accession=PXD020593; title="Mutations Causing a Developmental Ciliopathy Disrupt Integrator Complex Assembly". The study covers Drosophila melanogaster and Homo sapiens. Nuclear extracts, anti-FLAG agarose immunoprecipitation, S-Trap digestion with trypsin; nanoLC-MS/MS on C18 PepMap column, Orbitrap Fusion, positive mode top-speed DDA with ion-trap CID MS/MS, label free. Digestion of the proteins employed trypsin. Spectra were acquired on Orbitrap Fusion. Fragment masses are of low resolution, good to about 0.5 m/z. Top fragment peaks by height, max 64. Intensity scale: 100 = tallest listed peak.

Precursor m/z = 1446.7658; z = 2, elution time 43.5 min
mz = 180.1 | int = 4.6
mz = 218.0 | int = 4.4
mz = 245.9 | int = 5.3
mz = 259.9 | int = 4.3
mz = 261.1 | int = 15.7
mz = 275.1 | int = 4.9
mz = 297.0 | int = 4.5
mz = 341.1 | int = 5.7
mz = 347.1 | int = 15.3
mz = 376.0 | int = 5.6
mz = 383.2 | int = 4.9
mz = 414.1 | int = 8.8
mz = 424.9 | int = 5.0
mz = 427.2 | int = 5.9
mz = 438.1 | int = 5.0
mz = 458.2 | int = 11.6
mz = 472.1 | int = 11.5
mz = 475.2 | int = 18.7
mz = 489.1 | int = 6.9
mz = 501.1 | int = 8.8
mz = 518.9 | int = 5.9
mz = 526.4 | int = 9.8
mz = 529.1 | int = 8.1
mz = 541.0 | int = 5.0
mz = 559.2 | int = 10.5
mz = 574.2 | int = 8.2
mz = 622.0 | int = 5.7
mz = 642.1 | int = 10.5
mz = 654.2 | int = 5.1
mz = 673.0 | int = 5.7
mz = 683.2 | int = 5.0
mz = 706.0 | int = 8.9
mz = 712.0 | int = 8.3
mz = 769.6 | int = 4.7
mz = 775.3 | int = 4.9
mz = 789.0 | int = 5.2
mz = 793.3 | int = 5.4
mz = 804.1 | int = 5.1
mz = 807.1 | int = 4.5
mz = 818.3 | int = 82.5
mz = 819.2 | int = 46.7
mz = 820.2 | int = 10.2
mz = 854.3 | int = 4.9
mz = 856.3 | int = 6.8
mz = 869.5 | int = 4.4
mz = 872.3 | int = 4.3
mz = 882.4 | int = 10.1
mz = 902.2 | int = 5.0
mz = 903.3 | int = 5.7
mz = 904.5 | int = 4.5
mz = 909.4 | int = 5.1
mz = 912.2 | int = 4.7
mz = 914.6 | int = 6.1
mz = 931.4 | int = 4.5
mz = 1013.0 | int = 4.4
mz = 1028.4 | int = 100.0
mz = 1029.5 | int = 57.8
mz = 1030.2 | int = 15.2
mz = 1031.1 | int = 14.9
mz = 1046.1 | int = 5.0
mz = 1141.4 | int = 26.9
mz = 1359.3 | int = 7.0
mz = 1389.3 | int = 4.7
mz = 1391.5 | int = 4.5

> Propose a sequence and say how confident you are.
IM[+15.9949]LDC[+57.0215]GLTEQTVLNFLPLPFVQSLK
Probability correct: 0.99

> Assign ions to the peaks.
259.9 = y2+ +LK, 347.1 = y3+ +S, 475.2 = y4+ +Q, 574.2 = y5+ +V, 818.3 = y7+ +PF, 931.4 = y8+ +L, 1028.4 = y9+ +P, 1141.4 = y10+ +L, 261.1 = b2+ +IM[+15.9949], 489.1 = b4+ +LD, 706.0 = b6+ +C[+57.0215]G, 458.2 = y4-NH3+, 1029.5 = y9+ isotope

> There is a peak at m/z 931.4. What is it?
m/z 931.4 = y8+; the last 8 residues (LPFVQSLK), charge 1+.

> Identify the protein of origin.
Integrator complex subunit 9 (IntS9, Q95TS5, Drosophila melanogaster), residues 24 to 48 (shared; other genes: 1).